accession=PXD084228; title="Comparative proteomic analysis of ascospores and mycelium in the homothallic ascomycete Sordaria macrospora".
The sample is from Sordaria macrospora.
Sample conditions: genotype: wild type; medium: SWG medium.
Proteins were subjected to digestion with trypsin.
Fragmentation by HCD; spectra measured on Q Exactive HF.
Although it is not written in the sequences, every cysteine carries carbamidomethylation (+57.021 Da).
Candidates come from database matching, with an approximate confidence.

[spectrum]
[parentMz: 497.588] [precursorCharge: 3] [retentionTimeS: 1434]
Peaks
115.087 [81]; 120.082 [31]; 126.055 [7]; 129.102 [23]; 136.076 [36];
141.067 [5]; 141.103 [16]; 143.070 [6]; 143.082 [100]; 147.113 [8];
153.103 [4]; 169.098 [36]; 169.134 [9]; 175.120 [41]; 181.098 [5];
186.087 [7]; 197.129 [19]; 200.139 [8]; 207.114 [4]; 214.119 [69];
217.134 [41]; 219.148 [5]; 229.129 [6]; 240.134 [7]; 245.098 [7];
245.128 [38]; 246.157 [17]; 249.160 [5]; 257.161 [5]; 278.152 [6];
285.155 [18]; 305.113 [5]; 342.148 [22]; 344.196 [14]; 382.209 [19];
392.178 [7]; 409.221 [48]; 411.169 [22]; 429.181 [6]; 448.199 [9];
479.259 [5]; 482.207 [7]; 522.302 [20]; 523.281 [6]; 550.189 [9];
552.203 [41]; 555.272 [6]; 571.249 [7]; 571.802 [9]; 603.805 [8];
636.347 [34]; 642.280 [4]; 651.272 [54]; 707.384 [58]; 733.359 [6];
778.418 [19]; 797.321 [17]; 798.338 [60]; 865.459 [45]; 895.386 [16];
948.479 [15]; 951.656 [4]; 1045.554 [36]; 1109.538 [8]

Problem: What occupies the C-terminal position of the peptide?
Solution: Arginine, symbol R.

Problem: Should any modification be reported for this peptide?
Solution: Yes, record oxidation on M7.

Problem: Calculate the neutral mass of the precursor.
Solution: 1489.742 Da, which is the difference m/z − 1.00728 multiplied by 3.

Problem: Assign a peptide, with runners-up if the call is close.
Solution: AAAAPPM(+15.99)SAANLYAR
Confidence: 0.99

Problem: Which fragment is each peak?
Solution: 115.087 a2, 136.076 Imm-Y, 141.103 int. AP-28, 143.082 b2, 169.098 int. AP, 175.120 y1, 186.087 int. AN, 214.119 b3, 229.129 y2-17, 240.134 int. AAP, 246.157 y2, 257.161 a4, 285.155 b4, 342.148 int. PPM(+15.99), 382.209 b5, 409.221 y3, 429.181 int. PPM(+15.99)S, 479.259 b6, 522.302 y4, 555.272 y10^2+, 571.802 y11-64^2+, 603.805 y11^2+, 636.347 y5, 707.384 y6, 778.418 y7, 865.459 y8, 1109.538 y10